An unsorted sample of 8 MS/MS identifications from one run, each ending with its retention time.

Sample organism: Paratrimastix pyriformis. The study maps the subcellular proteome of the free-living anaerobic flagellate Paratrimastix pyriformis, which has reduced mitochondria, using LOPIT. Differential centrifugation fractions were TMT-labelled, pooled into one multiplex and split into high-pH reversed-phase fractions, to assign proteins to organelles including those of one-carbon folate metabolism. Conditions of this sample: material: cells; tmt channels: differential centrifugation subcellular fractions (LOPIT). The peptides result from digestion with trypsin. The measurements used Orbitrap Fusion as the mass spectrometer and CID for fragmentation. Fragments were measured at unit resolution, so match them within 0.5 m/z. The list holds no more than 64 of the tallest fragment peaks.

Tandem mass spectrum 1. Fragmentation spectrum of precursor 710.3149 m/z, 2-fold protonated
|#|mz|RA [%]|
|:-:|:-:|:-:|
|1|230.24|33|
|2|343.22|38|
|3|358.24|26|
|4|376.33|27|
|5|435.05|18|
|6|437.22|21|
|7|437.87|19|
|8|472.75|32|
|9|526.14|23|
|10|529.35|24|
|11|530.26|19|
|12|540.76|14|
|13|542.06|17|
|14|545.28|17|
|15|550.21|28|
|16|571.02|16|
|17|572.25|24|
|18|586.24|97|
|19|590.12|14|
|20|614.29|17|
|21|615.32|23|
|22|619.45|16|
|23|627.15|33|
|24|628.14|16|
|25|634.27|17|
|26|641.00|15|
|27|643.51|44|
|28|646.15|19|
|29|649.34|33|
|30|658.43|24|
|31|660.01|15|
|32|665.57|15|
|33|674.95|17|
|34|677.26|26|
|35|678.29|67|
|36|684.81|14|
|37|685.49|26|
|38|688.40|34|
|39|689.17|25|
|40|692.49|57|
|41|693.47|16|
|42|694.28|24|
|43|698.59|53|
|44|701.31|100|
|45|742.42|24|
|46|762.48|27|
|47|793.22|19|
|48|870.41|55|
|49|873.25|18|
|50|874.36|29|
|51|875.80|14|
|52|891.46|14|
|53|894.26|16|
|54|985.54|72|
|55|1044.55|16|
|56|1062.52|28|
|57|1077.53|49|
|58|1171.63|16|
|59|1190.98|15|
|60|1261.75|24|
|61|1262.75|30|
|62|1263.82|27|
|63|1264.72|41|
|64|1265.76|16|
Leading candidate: [+229.1629]-GAPATDGADWDD (confidence 0.99)
Explained peaks: [(358.24, "b2"), (435.05, "y3"), (437.22, "b3-H2O"), (550.21, "y4"), (678.29, "y6"), (701.31, "precursor-H2O++"), (742.42, "b6"), (793.22, "y7"), (870.41, "b8"), (894.26, "y8"), (985.54, "b9"), (1062.52, "y10"), (1171.63, "b10")]
Recorded at 85.0 min

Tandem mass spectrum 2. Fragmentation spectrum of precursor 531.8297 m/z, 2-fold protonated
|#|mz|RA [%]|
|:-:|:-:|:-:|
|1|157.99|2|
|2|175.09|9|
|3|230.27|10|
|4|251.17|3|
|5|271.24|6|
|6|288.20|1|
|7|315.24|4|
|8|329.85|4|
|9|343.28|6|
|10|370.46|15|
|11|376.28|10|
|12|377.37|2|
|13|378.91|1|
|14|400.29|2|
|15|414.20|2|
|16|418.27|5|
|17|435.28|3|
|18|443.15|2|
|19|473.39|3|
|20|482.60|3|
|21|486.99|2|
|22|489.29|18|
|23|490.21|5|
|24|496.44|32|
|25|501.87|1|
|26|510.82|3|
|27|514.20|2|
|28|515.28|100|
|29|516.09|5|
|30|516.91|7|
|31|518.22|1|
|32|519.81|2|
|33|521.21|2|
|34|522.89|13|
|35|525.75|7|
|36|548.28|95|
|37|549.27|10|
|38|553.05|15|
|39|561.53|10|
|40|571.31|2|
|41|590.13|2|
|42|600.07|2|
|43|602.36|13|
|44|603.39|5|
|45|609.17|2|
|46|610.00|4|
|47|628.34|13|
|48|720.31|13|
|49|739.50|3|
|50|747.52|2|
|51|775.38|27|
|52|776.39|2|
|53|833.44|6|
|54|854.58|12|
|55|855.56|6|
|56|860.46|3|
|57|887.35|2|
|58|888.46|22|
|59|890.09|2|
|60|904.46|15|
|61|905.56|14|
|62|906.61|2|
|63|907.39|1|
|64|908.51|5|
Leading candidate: [+229.1629]-IGDIFLR (confidence 0.99)
Explained peaks: [(175.09, "y1"), (315.24, "a1"), (343.28, "b1"), (418.27, "y3-NH3"), (435.28, "y3"), (515.28, "b3"), (516.09, "b3 13C"), (522.89, "precursor-H2O++"), (548.28, "y4"), (549.27, "y4 13C"), (628.34, "b4"), (720.31, "y6"), (775.38, "b5"), (776.39, "b5 13C"), (860.46, "a6"), (888.46, "b6")]
Recorded at 113.1 min

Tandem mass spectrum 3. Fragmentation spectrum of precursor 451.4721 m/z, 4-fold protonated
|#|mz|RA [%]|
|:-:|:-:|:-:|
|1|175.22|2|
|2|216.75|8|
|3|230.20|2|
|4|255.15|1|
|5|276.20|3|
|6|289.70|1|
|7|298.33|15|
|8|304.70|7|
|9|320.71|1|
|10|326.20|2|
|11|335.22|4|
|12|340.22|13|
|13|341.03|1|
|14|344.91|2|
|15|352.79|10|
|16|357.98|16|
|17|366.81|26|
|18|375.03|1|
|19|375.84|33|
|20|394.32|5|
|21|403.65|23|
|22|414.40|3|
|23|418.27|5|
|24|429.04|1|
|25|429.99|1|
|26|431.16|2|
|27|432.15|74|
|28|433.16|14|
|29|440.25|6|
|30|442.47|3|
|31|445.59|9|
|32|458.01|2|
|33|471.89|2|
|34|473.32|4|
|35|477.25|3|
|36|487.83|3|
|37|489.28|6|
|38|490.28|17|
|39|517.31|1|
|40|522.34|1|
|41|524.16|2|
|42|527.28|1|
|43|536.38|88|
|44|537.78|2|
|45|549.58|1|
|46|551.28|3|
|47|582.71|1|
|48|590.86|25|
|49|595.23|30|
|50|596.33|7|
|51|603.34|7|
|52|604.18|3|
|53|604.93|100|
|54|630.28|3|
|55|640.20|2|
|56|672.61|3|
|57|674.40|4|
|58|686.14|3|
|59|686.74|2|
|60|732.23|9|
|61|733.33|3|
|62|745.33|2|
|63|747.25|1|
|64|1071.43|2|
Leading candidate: [+229.1629]-MYAHPLEHYPC[+57.0215]R (confidence 0.99)
Explained peaks: [(216.75, "y3++"), (298.33, "y4++ or b3++"), (335.22, "y2"), (366.81, "b4++ or y5++"), (403.65, "y9+++ or b8+++"), (431.16, "y6++"), (432.15, "y3"), (433.16, "y3 13C"), (471.89, "b6++"), (487.83, "y7++"), (490.28, "b10+++"), (524.16, "b2"), (536.38, "y8++ or b7++"), (595.23, "y4 or b3"), (604.93, "b8++ or y9++"), (732.23, "y5"), (733.33, "y5 13C")]
Recorded at 53.0 min

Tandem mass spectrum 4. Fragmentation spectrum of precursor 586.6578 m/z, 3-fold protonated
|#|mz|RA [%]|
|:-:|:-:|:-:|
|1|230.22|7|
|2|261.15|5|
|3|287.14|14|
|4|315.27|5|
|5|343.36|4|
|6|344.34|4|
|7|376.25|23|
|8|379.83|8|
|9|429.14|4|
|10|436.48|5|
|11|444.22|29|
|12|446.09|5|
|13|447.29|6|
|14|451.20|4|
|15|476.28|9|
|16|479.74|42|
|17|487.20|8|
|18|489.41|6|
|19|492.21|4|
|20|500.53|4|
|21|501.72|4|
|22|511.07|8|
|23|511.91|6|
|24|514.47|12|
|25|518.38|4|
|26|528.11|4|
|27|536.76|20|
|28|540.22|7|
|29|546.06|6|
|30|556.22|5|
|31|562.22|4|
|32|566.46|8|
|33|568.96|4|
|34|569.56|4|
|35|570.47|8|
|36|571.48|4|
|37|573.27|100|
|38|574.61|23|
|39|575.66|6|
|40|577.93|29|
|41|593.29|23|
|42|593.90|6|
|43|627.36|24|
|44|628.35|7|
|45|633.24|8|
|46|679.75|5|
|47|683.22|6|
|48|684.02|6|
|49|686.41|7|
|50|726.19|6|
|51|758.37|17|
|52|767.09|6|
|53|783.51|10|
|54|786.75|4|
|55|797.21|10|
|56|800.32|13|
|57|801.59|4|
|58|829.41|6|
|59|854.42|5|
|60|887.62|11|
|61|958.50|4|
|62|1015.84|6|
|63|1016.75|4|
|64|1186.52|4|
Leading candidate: [+229.1629]-VNAIMEANLPPGFR (confidence 0.99)
Explained peaks: [(287.14, "y5++"), (379.83, "b5++"), (444.22, "b6++"), (476.28, "y4"), (479.74, "b7++"), (536.76, "b8++"), (566.46, "y10++"), (573.27, "y5"), (593.29, "b9++"), (627.36, "b4"), (628.35, "b4 13C"), (686.41, "y6"), (758.37, "b5"), (783.51, "b13-H2O++"), (800.32, "y7"), (854.42, "y8-NH3"), (887.62, "b6"), (958.50, "b7")]
Recorded at 122.2 min

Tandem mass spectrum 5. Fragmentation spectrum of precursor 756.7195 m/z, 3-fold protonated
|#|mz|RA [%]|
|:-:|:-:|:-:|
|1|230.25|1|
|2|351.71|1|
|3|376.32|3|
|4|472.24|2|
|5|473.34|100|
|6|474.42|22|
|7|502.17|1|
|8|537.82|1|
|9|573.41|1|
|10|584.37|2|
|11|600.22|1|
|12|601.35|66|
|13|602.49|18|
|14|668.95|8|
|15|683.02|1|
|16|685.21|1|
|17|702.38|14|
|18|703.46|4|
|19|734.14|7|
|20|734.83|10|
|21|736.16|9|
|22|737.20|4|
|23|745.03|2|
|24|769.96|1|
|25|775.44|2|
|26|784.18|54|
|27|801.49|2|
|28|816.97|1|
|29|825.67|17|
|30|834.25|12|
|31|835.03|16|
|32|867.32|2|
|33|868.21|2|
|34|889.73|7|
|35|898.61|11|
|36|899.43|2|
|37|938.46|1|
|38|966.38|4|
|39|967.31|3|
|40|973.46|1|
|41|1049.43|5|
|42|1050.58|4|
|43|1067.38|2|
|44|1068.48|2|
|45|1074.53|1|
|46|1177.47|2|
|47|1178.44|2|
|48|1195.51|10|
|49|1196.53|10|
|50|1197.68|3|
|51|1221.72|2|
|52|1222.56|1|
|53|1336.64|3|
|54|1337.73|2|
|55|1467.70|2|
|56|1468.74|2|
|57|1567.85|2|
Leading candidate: [+229.1629]-SQGVPC[+57.0215]DTFDMVTQPK[+229.1629] (confidence 0.99)
Explained peaks: [(376.32, "y1"), (473.34, "y2"), (474.42, "y2 13C"), (601.35, "y3 or b4"), (668.95, "b10++"), (702.38, "y4"), (703.46, "y4 13C"), (784.18, "b12++"), (801.49, "y5"), (825.67, "b13-H2O++ or y12-H2O++"), (834.25, "b13++ or y12++"), (898.61, "b14++"), (973.46, "b7"), (1074.53, "b8"), (1336.64, "b10"), (1337.73, "b10 13C"), (1467.70, "b11"), (1468.74, "b11 13C")]
Recorded at 103.5 min

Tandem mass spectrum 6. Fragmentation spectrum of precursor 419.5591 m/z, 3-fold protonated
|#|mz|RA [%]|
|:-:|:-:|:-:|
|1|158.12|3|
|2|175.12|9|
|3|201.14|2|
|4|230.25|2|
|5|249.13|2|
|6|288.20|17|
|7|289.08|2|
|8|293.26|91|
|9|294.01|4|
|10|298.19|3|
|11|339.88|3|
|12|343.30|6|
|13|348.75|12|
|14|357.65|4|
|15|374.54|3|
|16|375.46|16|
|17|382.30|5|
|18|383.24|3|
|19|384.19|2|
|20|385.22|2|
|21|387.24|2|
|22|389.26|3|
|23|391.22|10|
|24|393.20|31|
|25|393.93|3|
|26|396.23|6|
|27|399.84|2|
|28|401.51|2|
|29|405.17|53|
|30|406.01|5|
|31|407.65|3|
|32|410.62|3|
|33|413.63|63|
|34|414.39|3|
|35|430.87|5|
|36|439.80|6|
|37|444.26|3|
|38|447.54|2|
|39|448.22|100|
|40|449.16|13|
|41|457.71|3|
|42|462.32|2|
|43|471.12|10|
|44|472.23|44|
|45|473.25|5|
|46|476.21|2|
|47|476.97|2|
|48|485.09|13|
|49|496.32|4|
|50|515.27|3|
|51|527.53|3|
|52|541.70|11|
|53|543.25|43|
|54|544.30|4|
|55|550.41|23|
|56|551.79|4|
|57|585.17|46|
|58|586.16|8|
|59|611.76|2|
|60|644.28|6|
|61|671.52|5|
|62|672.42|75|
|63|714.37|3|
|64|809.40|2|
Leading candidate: [+229.1629]-LEAEHC[+57.0215]LR (confidence 0.99)
Explained peaks: [(158.12, "y1-NH3"), (175.12, "y1"), (288.20, "y2"), (293.26, "y4++"), (343.30, "b1"), (348.75, "y5-H2O++"), (357.65, "y5++"), (393.20, "y6++"), (405.17, "b5++"), (413.63, "precursor-H2O+++"), (444.26, "a2"), (448.22, "y3"), (449.16, "y3 13C"), (457.71, "y7++"), (472.23, "b2"), (473.25, "b2 13C"), (485.09, "b6++"), (541.70, "b7++"), (543.25, "b3"), (544.30, "b3 13C"), (585.17, "y4"), (586.16, "y4 13C"), (672.42, "b4"), (714.37, "y5"), (809.40, "b5")]
Recorded at 46.2 min

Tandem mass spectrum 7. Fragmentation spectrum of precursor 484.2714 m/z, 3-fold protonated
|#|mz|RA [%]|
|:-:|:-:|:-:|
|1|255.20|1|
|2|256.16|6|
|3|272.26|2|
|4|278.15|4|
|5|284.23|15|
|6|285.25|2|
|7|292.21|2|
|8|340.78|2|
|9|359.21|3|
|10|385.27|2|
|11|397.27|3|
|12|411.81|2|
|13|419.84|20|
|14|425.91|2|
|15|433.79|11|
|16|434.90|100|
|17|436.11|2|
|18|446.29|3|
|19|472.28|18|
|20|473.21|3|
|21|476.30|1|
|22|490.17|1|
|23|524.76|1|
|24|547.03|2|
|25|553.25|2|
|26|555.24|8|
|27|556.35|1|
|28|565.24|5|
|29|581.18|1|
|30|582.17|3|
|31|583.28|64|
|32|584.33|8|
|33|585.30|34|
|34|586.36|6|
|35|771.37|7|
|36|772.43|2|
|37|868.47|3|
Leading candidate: [+229.1629]-ESHPWISLPR (confidence 0.99)
Explained peaks: [(284.23, "y5-H2O++"), (292.21, "b3++"), (359.21, "b1"), (433.79, "b5++"), (434.90, "y7++"), (446.29, "b2"), (472.28, "y4"), (473.21, "y4 13C"), (547.03, "y9++"), (555.24, "a3"), (565.24, "b3-H2O"), (583.28, "b3"), (584.33, "b3 13C"), (585.30, "y5"), (586.36, "y5 13C"), (771.37, "y6"), (772.43, "y6 13C"), (868.47, "y7")]
Recorded at 77.6 min

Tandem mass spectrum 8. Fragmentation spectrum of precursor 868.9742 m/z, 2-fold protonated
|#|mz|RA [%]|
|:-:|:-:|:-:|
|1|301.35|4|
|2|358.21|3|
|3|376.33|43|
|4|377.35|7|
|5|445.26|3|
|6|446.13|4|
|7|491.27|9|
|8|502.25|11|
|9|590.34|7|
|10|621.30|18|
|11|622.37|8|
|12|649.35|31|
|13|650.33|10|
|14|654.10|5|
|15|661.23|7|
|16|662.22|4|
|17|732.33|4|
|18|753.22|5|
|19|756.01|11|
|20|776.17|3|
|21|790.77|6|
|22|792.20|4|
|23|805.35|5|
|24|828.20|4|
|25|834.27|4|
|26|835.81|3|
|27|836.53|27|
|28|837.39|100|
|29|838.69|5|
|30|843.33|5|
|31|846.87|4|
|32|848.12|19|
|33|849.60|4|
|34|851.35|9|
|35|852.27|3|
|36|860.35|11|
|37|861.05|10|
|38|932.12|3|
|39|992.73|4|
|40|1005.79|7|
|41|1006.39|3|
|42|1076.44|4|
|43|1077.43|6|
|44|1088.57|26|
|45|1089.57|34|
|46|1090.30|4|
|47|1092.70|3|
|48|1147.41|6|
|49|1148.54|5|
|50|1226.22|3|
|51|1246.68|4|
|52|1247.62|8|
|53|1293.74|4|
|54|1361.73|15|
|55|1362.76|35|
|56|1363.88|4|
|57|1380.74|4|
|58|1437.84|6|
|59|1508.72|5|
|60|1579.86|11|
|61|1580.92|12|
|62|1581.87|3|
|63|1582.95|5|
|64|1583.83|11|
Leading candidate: [+229.1629]-AGSGFPMQAAVDK[+229.1629] (confidence 0.99)
Explained peaks: [(376.33, "y1"), (377.35, "y1 13C"), (445.26, "b3"), (491.27, "y2"), (502.25, "b4"), (590.34, "y3"), (621.30, "a5"), (649.35, "b5"), (650.33, "b5 13C"), (661.23, "y4"), (732.33, "y5"), (1076.44, "b9"), (1088.57, "y8"), (1147.41, "b10"), (1148.54, "b10 13C"), (1246.68, "b11"), (1361.73, "b12"), (1362.76, "y11-NH3"), (1363.88, "y11-NH3 13C")]
Recorded at 93.3 min